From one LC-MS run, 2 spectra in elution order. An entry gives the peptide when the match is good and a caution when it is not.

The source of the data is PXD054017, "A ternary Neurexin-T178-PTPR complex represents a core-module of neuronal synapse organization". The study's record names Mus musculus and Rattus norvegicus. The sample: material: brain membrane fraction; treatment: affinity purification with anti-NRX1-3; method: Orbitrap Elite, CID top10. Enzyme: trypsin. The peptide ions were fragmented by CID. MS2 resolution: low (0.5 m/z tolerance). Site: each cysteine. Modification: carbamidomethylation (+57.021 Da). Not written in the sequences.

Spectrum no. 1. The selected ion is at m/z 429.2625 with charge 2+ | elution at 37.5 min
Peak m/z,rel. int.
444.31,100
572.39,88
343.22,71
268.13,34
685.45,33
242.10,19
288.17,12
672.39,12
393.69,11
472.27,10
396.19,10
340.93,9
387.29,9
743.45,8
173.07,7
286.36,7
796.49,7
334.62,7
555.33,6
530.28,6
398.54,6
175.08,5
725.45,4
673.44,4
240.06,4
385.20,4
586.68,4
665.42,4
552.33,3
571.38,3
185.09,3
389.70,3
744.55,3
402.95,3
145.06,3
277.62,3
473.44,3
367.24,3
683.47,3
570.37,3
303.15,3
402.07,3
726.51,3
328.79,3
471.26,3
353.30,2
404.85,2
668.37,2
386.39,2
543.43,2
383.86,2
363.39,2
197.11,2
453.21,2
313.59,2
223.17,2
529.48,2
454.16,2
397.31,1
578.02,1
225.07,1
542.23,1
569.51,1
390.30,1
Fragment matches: y(1)+ +R 175.08, y(2)+ +L 288.17, y(3)+ +V 387.29, y(4)+ +G 444.31, y(5)+ +Q 572.39, y(6)+ +I 685.45, y(6)++ 343.22, y(7)++ +T 393.69, b(2)+ +AT 173.07, b(5)+ +IQG 471.26, b(6)+ +V 570.37, b(7)+ +L 683.47, y(5)-NH3+ 555.33, b(3)-H2O+ 268.13, b(4)-H2O+ 396.19, b(6)-H2O+ 552.33, b(7)-H2O+ 665.42, a(2)+ 145.06
Likeliest peptide: ATIQGVLR [fairly confident, 90%]
Chemical formula: C37H68N12O11; Cleavages seen: 7 of 7; Neutral mass: 856.510 Da

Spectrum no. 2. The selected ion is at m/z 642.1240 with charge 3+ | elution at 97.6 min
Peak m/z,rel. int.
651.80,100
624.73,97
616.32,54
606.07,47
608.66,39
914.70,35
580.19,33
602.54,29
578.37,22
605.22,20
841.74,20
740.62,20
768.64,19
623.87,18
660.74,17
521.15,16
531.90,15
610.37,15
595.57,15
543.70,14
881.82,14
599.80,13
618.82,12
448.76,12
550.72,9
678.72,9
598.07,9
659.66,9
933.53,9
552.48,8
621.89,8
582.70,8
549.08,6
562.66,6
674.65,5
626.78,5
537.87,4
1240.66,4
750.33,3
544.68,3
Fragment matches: no assignments
Likeliest peptide: none found
Neutral mass: 1923.350 Da